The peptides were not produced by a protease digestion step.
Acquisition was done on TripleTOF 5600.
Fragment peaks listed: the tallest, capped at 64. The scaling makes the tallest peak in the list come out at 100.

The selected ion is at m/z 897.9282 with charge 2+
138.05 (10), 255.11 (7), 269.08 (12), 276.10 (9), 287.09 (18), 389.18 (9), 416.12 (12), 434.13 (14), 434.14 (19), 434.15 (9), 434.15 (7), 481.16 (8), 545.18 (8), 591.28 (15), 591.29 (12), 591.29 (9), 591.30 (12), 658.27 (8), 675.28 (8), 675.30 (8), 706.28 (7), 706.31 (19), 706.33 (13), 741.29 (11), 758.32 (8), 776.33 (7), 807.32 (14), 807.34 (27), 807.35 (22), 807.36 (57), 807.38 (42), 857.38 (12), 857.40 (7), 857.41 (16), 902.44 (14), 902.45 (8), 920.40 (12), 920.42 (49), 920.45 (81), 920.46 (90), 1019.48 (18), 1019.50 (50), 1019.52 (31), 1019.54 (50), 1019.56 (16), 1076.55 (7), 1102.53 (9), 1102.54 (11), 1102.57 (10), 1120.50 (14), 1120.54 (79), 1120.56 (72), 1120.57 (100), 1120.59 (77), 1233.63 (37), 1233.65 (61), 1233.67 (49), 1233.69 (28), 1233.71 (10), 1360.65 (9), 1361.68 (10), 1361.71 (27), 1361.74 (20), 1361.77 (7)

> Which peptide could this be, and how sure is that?
DGNM[Oxidation]QLTVLTDRSQGGS
P(correct): 99%

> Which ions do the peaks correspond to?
{"269.08": "b3-H2O", "287.09": "b3", "416.12": "b4-H2O", "434.14": "b4", "591.29": "y6", "675.28": "b6", "706.31": "y7", "758.32": "b7-H2O", "776.33": "b7", "807.36": "y8", "857.38": "b8-H2O", "902.44": "y9-H2O", "920.45": "y9", "1019.52": "y10", "1102.54": "y11-H2O", "1120.56": "y11", "1233.65": "y12", "1360.65": "b12", "1361.71": "y13"}

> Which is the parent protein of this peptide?
Lysosomal alpha-mannosidase (MAN2B1, O00754), residues 786 to 802.

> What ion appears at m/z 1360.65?
m/z 1360.65 corresponds to b12, i.e. the first 12 residues (DGNMQLTVLTDR), charge 1+.

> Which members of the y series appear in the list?
y6, y7, y8, y9, y10, y11, y12 and y13.

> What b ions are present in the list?
b3, b4, b6, b7 and b12.